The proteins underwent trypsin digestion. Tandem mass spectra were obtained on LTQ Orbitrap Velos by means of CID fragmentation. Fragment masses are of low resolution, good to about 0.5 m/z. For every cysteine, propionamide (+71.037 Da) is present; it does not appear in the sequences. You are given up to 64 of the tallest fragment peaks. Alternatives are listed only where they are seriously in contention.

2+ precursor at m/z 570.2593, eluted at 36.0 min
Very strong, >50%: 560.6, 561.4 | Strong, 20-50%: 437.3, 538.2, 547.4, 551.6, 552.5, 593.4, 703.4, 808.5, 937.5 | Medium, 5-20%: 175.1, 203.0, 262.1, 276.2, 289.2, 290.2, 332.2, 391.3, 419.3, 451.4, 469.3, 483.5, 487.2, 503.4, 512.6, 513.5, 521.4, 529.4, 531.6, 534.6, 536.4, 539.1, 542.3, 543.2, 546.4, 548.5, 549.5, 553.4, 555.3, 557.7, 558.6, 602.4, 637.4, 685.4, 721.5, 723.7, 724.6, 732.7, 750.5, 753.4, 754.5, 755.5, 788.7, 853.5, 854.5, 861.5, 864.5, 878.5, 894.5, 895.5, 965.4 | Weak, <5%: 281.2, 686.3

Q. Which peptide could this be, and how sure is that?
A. AMESQGVFDR
Probability: 99%

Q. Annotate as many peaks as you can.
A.
203.0 → b2+
290.2 → y2+
332.2 → b3+
391.3 → a4+
437.3 → y3+
469.3 → y8++
536.4 → y4+
547.4 → b5+
561.4 → p-H2O++
593.4 → y5+
685.4 → b7-H2O+
703.4 → b7+
721.5 → y6+
808.5 → y7+
937.5 → y8+
965.4 → b9+

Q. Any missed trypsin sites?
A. No missed sites.

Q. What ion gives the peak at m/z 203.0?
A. That peak, m/z 203.0, is b2+: the first 2 residues (AM), charge 1+.

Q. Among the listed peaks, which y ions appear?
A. y2, y3, y4, y5, y6, y7 and y8.